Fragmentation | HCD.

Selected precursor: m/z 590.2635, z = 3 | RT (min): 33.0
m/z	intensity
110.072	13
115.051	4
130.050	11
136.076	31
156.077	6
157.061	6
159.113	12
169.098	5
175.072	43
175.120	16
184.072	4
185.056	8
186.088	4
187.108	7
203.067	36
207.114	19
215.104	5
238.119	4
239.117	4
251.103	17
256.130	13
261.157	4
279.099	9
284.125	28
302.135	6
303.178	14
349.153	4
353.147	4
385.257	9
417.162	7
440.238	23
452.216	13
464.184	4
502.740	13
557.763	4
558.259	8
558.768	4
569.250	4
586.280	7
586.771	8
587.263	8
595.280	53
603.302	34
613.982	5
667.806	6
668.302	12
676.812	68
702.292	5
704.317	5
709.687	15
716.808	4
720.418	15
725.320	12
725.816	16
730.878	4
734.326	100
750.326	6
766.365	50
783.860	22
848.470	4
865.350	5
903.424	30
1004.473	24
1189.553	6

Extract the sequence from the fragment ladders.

Given a precursor m/z of 590.2635 and a charge of 3+, the neutral mass equals 1767.769 Da.

y series read C-terminus first; origin at water plus a proton (19.018):
y1 175.120: +156.102 = R
y2 303.178: +128.058 = Q
y3 440.238: +137.060 = H
y4 603.302: +163.064 = Y
y5 766.365: +163.063 = Y
y6 903.424: +137.059 = H
y7 1004.473: +101.049 = T
y9 1189.553: +185.080 = a gap, perhaps A + N, or G + Q
Interval from the last y ion to the full peptide (MH+): 579.22 = a gap (residues unknown)

The b series is read from the N-terminus and starts from a proton (1.007):
b2 203.067: +202.060 = a gap, perhaps A + M, or D + S
b3 302.135: +99.068 = V
b4 417.162: +115.027 = D

Joining the ladders at b 417.162 and y 1189.553: 163.07 = Y

The steps fix <202.060>VDY<185.080>THYYHQR, where a mass stands for residues that they leave open.

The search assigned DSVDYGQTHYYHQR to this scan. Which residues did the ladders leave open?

202.060: DS, 202.059 by calculation
185.080: GQ, 185.080 by calculation
Calculated mass 1767.760 Da; observed 1767.769 Da.

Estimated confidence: 99%
Peak labels: H immonium at 110.072 | Y immonium at 136.076 | internal SV-CO at 159.113 | internal SV-H2O at 169.098 | a_2 at 175.072 | y_1 at 175.120 | b_2-H2O at 185.056 | internal GQ at 186.088 | internal SV at 187.108 | b_2 at 203.067 | internal VD at 215.104 | internal TH at 239.117 | internal DY-CO at 251.103 | internal DY at 279.099 | b_3-H2O at 284.125 | b_3 at 302.135 | y_2 at 303.178 | internal YGQ at 349.153 | b_4 at 417.162 | y_3 at 440.238 | y_6 2+ at 452.216 | y_7 2+ at 502.740 | y_8-H2O 2+ at 557.763 | y_8-NH3 2+ at 558.259 | y_4-NH3 at 586.280 | y_9-NH3 2+ at 586.771 | y_9 2+ at 595.280 | y_4 at 603.302 | y_10-H2O 2+ at 667.806 | y_10-NH3 2+ at 668.302 | y_10 2+ at 676.812 | y_11-H2O 2+ at 725.320 | y_11-NH3 2+ at 725.816 | y_11 2+ at 734.326 | y_5 at 766.365 | y_12 2+ at 783.860 | y_6 at 903.424 | y_7 at 1004.473 | y_9 at 1189.553